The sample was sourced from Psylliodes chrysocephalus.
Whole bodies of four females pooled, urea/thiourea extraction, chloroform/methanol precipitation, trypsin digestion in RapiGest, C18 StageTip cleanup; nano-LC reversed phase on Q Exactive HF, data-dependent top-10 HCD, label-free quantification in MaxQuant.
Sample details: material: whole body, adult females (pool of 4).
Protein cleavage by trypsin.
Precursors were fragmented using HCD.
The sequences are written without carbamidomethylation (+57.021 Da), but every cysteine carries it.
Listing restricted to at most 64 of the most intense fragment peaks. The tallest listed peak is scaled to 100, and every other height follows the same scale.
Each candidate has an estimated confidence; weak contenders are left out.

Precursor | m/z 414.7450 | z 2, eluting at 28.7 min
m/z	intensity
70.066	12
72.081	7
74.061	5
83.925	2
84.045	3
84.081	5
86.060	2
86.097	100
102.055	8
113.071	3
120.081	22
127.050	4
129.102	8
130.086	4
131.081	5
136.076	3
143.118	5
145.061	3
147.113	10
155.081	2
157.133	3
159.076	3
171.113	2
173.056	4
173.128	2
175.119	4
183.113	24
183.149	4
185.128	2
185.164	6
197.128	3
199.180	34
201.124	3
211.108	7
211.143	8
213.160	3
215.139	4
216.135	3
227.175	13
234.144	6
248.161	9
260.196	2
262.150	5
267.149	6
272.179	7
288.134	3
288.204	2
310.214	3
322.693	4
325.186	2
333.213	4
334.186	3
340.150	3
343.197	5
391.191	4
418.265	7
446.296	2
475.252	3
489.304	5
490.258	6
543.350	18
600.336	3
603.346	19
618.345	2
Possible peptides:
1. GDIPLVSK - very strong
Elemental formula: C37H65N9O12; Precursor error: +0.2 ppm; Bonds covered: 6 of 7; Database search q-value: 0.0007; From protein: Cartilage oligomeric matrix protein (PSYICH_LOCUS14746, A0A9P0D3E7); Protein positions: 240-247
Annotation: y1 = 147.113, y2 = 234.144, y3 = 333.213, y4 = 446.296, y5 = 543.350, y5++ = 272.179, b2 = 173.056, y1-H2O = 129.102, y1-NH3 = 130.086, y2-H2O = 216.135, y4-NH3++ = 215.139, a2 = 145.061, int PLV = 310.214, immonium P = 70.066, immonium V = 72.081, immonium K-NH3 = 84.081, immonium L/I = 86.097